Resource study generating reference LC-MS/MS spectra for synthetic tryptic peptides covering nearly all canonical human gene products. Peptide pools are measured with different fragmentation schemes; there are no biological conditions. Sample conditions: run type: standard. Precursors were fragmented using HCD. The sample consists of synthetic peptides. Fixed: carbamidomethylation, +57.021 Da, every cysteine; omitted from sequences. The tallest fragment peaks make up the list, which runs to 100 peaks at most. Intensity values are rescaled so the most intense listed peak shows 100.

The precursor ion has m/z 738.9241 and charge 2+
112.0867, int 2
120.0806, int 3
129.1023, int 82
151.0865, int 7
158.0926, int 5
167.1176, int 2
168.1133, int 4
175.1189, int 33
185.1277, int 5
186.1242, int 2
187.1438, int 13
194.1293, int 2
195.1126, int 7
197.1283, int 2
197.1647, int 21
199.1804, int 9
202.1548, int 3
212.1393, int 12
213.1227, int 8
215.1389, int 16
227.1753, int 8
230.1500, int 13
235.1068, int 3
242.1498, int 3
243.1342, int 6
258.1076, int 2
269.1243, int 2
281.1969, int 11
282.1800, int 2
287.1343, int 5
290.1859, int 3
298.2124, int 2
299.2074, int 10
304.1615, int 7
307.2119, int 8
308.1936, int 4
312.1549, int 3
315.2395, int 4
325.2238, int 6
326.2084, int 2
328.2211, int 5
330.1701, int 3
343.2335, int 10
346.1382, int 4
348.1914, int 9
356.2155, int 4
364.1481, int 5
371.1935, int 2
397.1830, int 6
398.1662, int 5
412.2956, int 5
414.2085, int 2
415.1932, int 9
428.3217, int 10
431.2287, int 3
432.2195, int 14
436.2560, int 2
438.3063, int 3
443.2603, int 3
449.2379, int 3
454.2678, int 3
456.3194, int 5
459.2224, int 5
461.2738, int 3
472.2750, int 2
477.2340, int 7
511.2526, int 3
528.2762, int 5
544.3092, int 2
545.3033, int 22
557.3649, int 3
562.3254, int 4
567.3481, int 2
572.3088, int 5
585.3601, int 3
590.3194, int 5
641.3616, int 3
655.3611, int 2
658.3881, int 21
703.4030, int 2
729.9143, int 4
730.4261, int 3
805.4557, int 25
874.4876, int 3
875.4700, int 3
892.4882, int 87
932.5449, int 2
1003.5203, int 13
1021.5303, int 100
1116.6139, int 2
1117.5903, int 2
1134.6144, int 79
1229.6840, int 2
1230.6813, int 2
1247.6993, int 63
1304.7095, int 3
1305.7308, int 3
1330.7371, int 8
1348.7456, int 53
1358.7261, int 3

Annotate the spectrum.
1021.53 y8; 892.49 y7; 1134.61 y9; 1247.70 y10; 1348.75 y11; 175.12 y1; 805.46 y6; 545.30 y4; 658.39 y5; 215.14 int(TL); 432.22 y3; 1003.52 y8-H2O; 187.14 int(TL-CO); 230.15 b2; 212.14 b2-H2O; 343.23 b3; 428.32 a4; 415.19 y3-NH3; 199.18 int(LL-CO); 348.19 int(SFL); 227.18 int(LL); 213.12 b2-NH3; 1330.74 y11-H2O; 304.16 y2; 477.23 int(LESF); 243.13 int(LE); 325.22 b3-H2O; 528.28 y4-NH3; 287.13 y2-NH3; 328.22 int(TLL); 158.09 y1-NH3; 364.15 int(ESF); 456.32 b4; 315.24 a3; 729.91 precursor-H2O++; 346.14 int(ESF-H2O); 356.22 int(LLE); 235.11 int(SF); 242.15 int(LQ); 875.47 y7-NH3; 438.31 b4-H2O; 461.27 int(SFLL); 557.36 a5; 120.08 imm. F; 641.36 y5-NH3; 585.36 b5; 202.15 a2; 371.19 int(LQE); 1230.68 y10-NH3; 1229.68 y10-H2O; 1117.59 y9-NH3; 326.21 b3-NH3; 258.11 int(QE); 414.21 y3-H2O; 655.36 b6-NH3; 932.54 b8; 197.13 int(TL-H2O); 112.09 imm. R-NH3; 567.35 b5-H2O; 1116.61 y9-H2O

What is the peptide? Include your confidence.
1. KTLLESFLLQER: 0.99

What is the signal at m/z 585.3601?
m/z 585.3601: b5, the first 5 residues (KTLLE), charge 1+.

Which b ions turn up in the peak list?
b2, b3, b4, b5 and b8.